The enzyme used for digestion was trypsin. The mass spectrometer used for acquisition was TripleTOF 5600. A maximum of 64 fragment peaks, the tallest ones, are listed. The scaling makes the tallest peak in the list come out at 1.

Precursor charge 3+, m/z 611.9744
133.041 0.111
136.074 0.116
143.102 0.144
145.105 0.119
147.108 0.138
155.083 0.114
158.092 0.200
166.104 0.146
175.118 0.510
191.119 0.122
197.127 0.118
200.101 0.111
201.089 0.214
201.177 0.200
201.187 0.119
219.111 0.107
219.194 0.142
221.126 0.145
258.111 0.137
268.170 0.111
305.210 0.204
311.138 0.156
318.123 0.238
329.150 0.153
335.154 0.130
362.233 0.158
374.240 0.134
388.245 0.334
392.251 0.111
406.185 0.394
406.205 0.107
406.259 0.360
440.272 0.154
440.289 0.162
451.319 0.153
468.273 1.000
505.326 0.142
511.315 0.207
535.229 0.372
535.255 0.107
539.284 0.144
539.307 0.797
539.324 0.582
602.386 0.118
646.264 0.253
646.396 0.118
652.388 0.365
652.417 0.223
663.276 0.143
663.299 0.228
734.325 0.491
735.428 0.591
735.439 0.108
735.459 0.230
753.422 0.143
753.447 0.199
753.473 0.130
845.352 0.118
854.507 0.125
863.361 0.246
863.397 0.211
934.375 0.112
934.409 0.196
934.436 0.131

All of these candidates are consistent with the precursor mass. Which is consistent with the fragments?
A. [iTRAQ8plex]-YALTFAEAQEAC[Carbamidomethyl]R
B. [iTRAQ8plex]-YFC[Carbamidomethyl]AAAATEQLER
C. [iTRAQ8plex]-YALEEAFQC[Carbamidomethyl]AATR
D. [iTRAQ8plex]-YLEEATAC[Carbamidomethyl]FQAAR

A ([iTRAQ8plex]-YALTFAEAQEAC[Carbamidomethyl]R).

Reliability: 0.99
Marked peaks:
Imm-C(cam): 133.041
Imm-Y: 136.074
y1-NH3: 158.092
y1: 175.118
internal-FA-CO: 191.119
internal-AQ: 200.101
internal-FA: 219.111
intact tag: 305.210
y2-NH3: 318.123
y2: 335.154
y3: 406.185
a1: 440.289
b1: 468.273
a2: 511.315
y4: 535.229
b2: 539.307
y5-NH3: 646.264
b3: 652.388
y5: 663.299
y6: 734.325
b4-H2O: 735.439
b4: 753.447
y7-H2O: 845.352
y7: 863.361
y8: 934.409